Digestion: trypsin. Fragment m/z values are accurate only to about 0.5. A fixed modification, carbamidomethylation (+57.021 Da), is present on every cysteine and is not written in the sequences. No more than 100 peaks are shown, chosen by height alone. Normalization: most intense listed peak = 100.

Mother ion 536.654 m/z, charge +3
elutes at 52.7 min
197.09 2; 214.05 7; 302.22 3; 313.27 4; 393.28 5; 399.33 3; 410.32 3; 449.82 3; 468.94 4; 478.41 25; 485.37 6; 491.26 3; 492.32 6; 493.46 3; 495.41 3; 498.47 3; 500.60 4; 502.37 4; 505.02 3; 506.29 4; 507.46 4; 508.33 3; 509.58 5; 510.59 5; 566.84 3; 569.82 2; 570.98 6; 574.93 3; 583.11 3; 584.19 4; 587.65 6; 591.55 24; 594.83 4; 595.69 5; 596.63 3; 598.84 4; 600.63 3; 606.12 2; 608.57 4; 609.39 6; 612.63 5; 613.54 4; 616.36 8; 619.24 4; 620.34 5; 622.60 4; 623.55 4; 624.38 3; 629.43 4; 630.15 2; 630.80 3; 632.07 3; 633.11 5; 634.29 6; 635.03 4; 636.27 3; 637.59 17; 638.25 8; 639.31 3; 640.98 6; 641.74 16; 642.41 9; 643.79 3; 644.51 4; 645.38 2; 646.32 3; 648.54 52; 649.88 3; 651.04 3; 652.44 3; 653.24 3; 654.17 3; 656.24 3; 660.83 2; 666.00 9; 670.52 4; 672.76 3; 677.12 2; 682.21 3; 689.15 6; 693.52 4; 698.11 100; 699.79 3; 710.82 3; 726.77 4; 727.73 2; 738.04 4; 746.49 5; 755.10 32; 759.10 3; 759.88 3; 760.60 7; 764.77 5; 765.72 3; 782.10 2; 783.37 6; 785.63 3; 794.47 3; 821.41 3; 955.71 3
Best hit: VNVNIIGLDGKPQLK
Assignment confidence: 99%
PTMs: none; Theoretical neutral mass: 1606.9406 Da; Explained intensity: 41%; Bonds covered: 7 of 14; Order not shown by the fragments: G7-D9, G10-K11, P12-K15
What each peak is: 313.27 b3, 478.41 y9++, 485.37 y4, 591.55 y11++, 648.54 y12++, 666.00 b13-H2O++, 670.52 y6, 698.11 y13++, 755.10 y14++